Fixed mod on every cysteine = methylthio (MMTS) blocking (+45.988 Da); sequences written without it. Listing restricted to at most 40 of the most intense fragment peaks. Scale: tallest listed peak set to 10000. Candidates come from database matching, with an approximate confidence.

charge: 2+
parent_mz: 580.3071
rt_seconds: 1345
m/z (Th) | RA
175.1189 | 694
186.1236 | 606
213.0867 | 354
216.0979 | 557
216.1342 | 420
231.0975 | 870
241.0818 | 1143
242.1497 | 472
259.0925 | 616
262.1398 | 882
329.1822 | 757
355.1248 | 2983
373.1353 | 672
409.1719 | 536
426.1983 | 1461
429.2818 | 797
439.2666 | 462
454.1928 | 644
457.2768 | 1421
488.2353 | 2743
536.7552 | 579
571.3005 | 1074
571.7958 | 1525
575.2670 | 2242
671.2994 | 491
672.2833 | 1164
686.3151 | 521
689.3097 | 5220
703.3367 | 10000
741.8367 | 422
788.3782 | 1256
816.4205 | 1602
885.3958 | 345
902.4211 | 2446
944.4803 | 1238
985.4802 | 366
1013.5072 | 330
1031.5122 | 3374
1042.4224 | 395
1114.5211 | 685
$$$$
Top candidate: KSQLPGSESAR
Estimated probability: 99%
Other possibilities: n/a
PTMs: none
Elemental formula: C47H82N16O18
Error: +0.3 ppm
From protein: Hepatoma-derived growth factor-related protein 2 (Hdgfl2, Q3UMU9)
Protein positions: 411-421
Precursor neutral mass: 1158.600 Da
Identified fragments: 175.1189 is y1+ | 216.0979 is internal-SQ | 216.1342 is b2+ | 242.1497 is internal-QL | 329.1822 is internal-SQL | 429.2818 is a4+ | 439.2666 is b4-H2O+ | 457.2768 is b4+ | 571.3005 is precursor-H2O++ | 571.7958 is precursor-NH3++ | 686.3151 is y7-NH3+ | 703.3367 is y7+ | 816.4205 is y8+ | 944.4803 is y9+ | 1013.5072 is y10-H2O+ | 1031.5122 is y10+
Probably mixed in: EENVNSPEDK (2+, m/z 580.76): 259.0925 is b2+ | 262.1398 is y2+ | 373.1353 is b3+ | 488.2353 is y4+ | 575.2670 is y5+ | 689.3097 is y6+ | 788.3782 is y7+ | 902.4211 is y8+

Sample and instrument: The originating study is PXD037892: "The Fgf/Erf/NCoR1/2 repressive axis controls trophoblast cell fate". The material is from Mus musculus. Cleaved with trypsin. The data were collected using HCD fragmentation.